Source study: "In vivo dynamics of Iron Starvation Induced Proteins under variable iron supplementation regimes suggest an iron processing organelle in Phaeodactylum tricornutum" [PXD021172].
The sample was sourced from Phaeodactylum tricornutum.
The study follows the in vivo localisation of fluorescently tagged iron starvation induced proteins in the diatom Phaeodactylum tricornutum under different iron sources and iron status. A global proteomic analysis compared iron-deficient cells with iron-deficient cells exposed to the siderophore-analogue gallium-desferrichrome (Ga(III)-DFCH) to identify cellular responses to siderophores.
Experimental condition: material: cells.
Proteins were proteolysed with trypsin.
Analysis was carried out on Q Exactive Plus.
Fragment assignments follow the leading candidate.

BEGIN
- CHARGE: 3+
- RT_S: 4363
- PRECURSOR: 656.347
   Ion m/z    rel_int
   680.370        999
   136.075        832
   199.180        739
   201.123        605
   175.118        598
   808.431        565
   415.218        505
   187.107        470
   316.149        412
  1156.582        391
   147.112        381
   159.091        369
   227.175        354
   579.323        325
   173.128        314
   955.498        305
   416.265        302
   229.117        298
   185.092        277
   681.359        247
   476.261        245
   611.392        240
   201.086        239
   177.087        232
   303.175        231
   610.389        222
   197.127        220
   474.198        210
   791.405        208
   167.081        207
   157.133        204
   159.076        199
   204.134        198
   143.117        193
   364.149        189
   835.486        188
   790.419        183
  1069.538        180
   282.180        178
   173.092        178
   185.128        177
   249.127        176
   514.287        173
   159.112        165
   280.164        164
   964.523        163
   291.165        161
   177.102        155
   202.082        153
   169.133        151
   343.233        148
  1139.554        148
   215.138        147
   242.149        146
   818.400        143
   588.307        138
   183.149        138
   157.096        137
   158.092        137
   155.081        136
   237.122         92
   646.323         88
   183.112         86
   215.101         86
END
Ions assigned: imm Y 136.075; internal PS-CO 157.096; y1-NH3 158.092; a2 159.112; internal PS-H2O 167.081; internal VP-CO 169.133; internal SL-CO 173.128; y1 175.118; internal SL-H2O 183.112; internal PS 185.092; b2 187.107; internal VP 197.127; internal SL 201.123; internal SN 202.082; internal DV 215.101; internal LD 229.117; internal LQ 242.149; b3-H2O 282.180; y2 303.175; internal SLD 316.149; b4 415.218; y3 416.265; b5 514.287; y4 579.323; internal PSISNF 646.323; y5 680.370; y6-H2O 790.419; y6-NH3 791.405; y6 808.431; y7 955.498; y8 1069.538; y9-NH3 1139.554; y9 1156.582
Interpretation: VSLDVPSISNFQTYLQR
P(correct): 99%
Alternative assignments: none found
Modifications: none
Intensity explained: 60%
Cleavages seen: 12 of 16
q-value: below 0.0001
From protein: MPN domain-containing protein (PTTT1_LOCUS44252, A0A8J9TKL9)
Protein's organism: Phaeodactylum tricornutum